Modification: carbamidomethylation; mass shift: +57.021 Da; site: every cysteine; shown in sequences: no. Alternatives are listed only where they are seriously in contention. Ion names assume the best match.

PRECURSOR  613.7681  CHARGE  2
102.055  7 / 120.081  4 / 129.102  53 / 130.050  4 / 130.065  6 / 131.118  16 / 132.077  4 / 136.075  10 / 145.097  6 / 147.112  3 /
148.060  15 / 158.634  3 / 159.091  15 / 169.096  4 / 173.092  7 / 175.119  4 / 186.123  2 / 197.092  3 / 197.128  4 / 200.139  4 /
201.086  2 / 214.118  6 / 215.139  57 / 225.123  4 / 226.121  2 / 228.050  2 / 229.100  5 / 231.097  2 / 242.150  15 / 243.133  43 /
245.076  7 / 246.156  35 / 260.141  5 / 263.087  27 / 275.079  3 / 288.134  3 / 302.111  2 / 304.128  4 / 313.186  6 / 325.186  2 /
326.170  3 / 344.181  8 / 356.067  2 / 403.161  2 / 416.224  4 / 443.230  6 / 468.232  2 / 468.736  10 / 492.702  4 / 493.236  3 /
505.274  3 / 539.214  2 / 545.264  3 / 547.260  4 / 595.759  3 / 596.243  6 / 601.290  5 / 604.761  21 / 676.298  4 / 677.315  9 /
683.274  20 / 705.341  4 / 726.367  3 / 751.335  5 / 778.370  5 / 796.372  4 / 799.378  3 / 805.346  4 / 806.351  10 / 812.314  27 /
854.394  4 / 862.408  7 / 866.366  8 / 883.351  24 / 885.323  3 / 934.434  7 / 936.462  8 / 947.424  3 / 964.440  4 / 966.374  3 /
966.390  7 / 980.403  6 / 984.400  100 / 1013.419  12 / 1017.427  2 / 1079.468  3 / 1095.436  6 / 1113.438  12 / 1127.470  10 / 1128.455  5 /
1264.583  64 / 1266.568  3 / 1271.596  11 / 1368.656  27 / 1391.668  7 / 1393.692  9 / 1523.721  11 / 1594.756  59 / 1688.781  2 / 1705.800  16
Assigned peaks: 148.060 (y1), 263.087 (y2), 885.323 (y7), 1013.419 (y8), 1127.470 (y9), 214.118 (b2), 505.274 (b4), 677.315 (b6), 778.370 (b7), 964.440 (b8), 1079.468 (b9), 130.050 (y1-H2O), 245.076 (y2-H2O), 197.092 (b2-NH3), 325.186 (b3-NH3), 545.264 (b5-NH3), 947.424 (b8-NH3), 186.123 (a2), 604.761 (precursor-H2O++), 102.055 (Imm-E), 136.075 (Imm-Y), 159.091 (Imm-W)
ID: VNKYGDTWDE (very high)
Elemental formula: C54H75N13O20
Theoretical neutral mass: 1225.5251 Da
Error: -2.8 ppm
Bonds covered: 8 of 9
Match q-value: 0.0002
Protein: OCIA domain-containing protein 1 (OCIAD1, Q9NX40)
Protein positions: 236-245
Organism: Homo sapiens
Neutral mass: 1225.522 Da

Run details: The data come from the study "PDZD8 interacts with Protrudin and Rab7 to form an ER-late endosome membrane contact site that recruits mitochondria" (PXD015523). The material is from Homo sapiens. Conditions of this sample: strain: HCT116; material: cells; treatment: DSP crosslinking; extract: immunoprecipitation, on-bead tryptic digest. Digest: trypsin. Instrument for these spectra: Q Exactive Plus. Fragment m/z values are singly charged equivalents where a charge could be assigned, and as recorded otherwise.